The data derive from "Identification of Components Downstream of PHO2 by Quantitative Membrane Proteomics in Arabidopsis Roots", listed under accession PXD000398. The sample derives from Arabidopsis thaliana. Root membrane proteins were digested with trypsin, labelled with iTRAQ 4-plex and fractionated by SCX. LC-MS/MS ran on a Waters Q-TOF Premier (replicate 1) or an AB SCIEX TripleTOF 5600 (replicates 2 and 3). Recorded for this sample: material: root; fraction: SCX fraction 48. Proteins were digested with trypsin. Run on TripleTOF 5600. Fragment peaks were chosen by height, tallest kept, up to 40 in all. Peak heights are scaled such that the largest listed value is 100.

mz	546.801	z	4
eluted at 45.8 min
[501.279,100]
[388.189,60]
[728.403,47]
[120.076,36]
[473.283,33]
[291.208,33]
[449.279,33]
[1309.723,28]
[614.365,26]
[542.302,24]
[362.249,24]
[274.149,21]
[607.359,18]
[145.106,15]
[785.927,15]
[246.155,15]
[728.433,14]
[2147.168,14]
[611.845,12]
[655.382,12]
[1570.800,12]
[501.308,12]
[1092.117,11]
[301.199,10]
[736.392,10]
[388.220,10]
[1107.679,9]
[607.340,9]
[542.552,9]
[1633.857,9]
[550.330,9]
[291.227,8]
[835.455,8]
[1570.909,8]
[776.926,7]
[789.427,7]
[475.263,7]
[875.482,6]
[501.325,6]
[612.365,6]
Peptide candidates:
1. (itraq4)-ENILNFSDK(itraq4)VEGTSAK(itraq4), probability 0.99
PTMs: an iTRAQ 4-plex tag on the N-terminus, an iTRAQ 4-plex tag on K9 and an iTRAQ 4-plex tag on K16; Monoisotopic mass: 2183.1799 Da; Matched intensity: 72%; Protein: Hypersensitive-induced response protein 4 (HIR4, Q9FHM7); Location: 218-233; Species: Arabidopsis thaliana; Measured neutral mass: 2183.175 Da; Residues whose order the peaks leave open: A15-K16
Identified fragments: 362.249 is y2 +AK(itraq4), 449.279 is y3 +S, 550.330 is y4 +T, 607.359 is y5 +G, 736.392 is y6 +E, 835.455 is y7 +V, 1107.679 is y8 +K(itraq4), 611.845 is y9++ +D, 1309.723 is y10 +S, 1570.800 is y12 +NF, 785.927 is y12++, 274.149 is b1 +(itraq4)-E, 388.189 is b2 +N, 501.279 is b3 +I, 614.365 is b4 +L, 728.403 is b5 +N, 875.482 is b6 +F, 789.427 is b11++, 776.926 is y12-H2O++, 246.155 is a1, 473.283 is a3, 542.302 is precursor-H2O++++, 542.552 is precursor-NH3++++, 475.263 is internal SDK(itraq4)